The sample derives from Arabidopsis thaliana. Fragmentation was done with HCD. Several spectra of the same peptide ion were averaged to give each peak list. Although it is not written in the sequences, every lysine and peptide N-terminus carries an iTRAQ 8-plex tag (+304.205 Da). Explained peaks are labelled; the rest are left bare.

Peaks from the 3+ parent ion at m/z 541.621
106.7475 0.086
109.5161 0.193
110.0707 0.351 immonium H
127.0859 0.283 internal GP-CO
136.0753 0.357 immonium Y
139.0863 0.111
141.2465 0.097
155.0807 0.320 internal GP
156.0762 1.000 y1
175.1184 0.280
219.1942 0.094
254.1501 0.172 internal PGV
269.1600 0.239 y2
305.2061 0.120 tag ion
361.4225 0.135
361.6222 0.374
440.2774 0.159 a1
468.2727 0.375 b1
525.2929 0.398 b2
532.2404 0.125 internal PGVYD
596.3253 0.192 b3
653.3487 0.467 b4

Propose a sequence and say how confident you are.
YGAGIGPGVYDIH
Match confidence: confident
Other contenders: none found